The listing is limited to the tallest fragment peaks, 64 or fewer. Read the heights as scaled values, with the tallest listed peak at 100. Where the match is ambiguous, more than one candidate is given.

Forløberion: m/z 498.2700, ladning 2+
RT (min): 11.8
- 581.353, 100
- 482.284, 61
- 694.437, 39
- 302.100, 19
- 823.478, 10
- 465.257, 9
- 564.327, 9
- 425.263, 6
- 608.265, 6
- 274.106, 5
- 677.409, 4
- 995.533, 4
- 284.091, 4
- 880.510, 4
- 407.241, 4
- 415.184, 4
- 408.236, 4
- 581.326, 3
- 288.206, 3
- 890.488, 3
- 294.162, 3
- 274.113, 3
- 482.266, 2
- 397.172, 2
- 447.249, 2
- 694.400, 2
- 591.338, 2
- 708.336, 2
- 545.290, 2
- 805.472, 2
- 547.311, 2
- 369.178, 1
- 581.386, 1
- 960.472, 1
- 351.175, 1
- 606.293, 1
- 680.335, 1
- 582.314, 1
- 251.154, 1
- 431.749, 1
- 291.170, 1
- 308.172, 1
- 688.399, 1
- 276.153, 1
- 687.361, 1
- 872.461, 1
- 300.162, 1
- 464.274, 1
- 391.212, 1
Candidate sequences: {"DGEIVGHLR": "confident"}
Modified residues: none
Formula: C42H70N14O14
Monoisotopic mass: 994.5196 Da
Error: +5.9 ppm
Explained intensity: 87%
Backbone bonds with an ion: 7 of 8
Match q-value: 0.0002
Ions assigned: 274.106: a3; 284.091: b3-H2O; 288.206: y2; 302.100: b3; 308.172: GHL internal; 397.172: b4-H2O; 407.241: IVGH internal; 408.236: y3-NH3; 415.184: b4; 425.263: y3; 431.749: y8-H2O 2+; 464.274: y4-H2O; 465.257: y4-NH3; 482.284: y4; 564.327: y5-NH3; 581.353: y5; 677.409: y6-NH3; 680.335: a7; 694.437: y6; 708.336: b7; 805.472: y7-H2O; 823.478: y7; 880.510: y8; 995.533: prec

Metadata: Enzyme: trypsin. MS instrument: timsTOF Pro.